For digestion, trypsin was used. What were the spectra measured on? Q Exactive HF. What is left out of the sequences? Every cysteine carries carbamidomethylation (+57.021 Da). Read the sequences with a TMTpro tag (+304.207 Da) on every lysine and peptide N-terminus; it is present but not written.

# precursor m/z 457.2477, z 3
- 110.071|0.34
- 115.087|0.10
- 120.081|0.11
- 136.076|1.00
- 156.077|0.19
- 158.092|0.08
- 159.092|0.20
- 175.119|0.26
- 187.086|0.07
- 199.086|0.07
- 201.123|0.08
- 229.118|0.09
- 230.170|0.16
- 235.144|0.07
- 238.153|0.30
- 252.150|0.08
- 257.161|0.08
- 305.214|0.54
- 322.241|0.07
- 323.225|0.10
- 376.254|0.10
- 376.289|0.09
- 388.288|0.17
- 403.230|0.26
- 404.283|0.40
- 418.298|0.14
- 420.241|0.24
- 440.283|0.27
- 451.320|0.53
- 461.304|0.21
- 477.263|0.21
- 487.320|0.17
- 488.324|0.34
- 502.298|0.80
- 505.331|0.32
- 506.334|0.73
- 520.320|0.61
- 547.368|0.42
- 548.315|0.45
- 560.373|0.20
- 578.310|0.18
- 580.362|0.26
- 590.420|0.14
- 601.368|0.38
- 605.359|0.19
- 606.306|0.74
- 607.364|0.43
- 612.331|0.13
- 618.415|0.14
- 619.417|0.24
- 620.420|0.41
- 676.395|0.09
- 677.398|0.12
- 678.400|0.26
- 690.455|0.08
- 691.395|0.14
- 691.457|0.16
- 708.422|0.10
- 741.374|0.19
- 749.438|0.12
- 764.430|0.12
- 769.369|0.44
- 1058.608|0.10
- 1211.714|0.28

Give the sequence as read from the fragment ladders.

The 3+ precursor at m/z 457.2477 corresponds to a neutral mass of 1368.721 Da.

Stepping through the y ions from the C-terminus, beginning from water plus a proton (19.018):
y1 175.119: +156.101 = R
y3 403.230: +228.111 = possibly D + L/I, or E + V, or M + P
y4 502.298: +99.068 = V
y5 601.368: +99.070 = V
y6 764.430: +163.062 = Y
Whole peptide (MH+) minus the last y ion: 605.30 = possibly D + W, after taking off the terminal +304.21

The b ions, taken from the N-terminus, build up from a proton (1.007):
b1 420.241: +419.234 = D with the terminal +304.21
b2 477.263: +57.022 = G
b3 606.306: +129.043 = E
b4 769.369: +163.063 = Y

What the steps support is DGEYVV{228.111}R; they leave the rest open.

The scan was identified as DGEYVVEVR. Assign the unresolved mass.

Gap 228.111 -> EV (228.111)
Peptide mass: 1368.721 Da (calculated).

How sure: near certain
Marked peaks: 136.076 imm Y, 158.092 y1-NH3, 175.119 y1, 257.161 y2-NH3, 305.214 cleaved tag, 403.230 y3, 420.241 b1, 477.263 b2, 502.298 y4, 578.310 a3, 601.368 y5, 606.306 b3, 741.374 a4, 764.430 y6, 769.369 b4